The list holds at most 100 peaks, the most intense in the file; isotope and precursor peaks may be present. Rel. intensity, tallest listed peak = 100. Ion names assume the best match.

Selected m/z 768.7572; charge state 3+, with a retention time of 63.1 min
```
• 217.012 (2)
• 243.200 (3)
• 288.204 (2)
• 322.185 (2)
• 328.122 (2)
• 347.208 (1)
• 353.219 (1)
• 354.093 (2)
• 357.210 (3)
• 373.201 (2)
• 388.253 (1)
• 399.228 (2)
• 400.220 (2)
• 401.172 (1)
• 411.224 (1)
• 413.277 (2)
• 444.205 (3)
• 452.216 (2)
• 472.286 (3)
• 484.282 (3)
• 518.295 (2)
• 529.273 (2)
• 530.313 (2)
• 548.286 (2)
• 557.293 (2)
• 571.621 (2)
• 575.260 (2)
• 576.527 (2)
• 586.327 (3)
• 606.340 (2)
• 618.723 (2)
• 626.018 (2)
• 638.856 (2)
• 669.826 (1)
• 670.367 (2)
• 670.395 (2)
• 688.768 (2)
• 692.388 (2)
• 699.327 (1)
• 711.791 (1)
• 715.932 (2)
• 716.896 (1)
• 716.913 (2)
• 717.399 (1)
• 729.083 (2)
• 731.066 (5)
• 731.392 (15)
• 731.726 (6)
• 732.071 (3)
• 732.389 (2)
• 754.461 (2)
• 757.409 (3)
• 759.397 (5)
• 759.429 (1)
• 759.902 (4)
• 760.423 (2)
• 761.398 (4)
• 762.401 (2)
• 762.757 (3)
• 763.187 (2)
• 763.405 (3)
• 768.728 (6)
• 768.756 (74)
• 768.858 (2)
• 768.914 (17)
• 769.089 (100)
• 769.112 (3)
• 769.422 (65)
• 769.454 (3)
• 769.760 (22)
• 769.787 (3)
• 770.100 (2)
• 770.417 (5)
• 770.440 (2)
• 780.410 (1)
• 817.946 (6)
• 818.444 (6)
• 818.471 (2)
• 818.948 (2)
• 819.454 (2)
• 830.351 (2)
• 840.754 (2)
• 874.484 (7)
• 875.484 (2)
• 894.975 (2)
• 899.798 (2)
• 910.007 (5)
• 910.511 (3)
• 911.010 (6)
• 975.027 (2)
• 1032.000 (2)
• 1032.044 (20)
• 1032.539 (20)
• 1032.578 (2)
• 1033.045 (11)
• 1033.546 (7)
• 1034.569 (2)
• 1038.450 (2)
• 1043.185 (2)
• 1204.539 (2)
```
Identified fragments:
y4	518.295
y13^2	761.398
y14^2 +I	817.946
y15^2 +I	874.484
y16^2 +A	910.007
y18^2 +DE	1032.044
y19^3 +K	731.066
b3 +IKD	357.210
b5 +EA	557.293
b6 +I	670.367
prec-H2O^3	762.757
prec^3	768.756
internal-KDEA	444.205
prec^3 13C	769.089
prec^3 13C2	769.422
prec^3 13C3	769.760
y14^2 13C	818.444
y14^2 13C2	818.948
y14^2 13C3	819.454
y16^2 13C	910.511
y16^2 13C2	911.010
y18^2 13C	1032.539
y18^2 13C2	1033.045
y18^2 13C3	1033.546
Potential peptides:
- IKDEAIIAAVELSNRYITER | high, 90%
PTMs: none | Calculated monoisotopic mass: 2303.2485 Da | Precursor error: +0.5 ppm | Intensity explained: 66% | Bond coverage: 8 of 19 | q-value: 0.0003 | Residues whose order the peaks leave open: A8-Y16, I17-R20

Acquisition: Digestion was done with trypsin. Acquisition was done on timsTOF Pro.